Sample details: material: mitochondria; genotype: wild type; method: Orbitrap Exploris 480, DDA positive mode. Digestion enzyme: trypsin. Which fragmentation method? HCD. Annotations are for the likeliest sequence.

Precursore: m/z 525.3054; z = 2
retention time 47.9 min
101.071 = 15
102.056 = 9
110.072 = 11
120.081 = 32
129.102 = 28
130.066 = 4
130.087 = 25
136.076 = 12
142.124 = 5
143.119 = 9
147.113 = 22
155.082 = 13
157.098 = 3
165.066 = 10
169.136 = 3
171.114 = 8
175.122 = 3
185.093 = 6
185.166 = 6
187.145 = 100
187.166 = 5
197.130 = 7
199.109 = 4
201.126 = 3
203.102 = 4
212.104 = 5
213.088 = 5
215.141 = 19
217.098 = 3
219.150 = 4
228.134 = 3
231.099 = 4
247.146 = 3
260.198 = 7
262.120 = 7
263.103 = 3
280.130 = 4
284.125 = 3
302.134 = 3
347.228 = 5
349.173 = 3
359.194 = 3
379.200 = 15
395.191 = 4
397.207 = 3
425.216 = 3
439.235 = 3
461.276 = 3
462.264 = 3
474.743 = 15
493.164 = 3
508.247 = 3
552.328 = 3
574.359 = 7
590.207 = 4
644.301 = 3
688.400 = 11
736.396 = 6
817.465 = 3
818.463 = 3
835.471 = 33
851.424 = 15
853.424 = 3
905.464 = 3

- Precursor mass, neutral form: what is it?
  From (m/z − 1.00728) × 2 we get 1048.596 Da.

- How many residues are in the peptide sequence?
  Residues: 9.

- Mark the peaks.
  187.145 a2, 835.471 y7, 120.081 immonium F, 129.102 y1-H2O, 130.087 y1-NH3, 147.113 y1, 215.141 b2, 688.400 y6, 574.359 y5, 262.120 int(FN), 197.130 b2-H2O, 347.228 y3, 461.276 y4, 201.126 int(TV), 228.134 int(NL), 817.465 y7-H2O

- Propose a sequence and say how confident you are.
  1) TIFNLNTVK	almost certain

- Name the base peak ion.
  It is a2 at m/z 187.145: the first 2 residues (TI), charge 1+, minus CO.

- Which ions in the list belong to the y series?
  y1, y3, y4, y5, y6 and y7.

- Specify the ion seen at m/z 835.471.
  The peak at m/z 835.471 is assigned to y7, which represents the last 7 residues (FNLNTVK), charge 1+.

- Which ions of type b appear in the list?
  b2.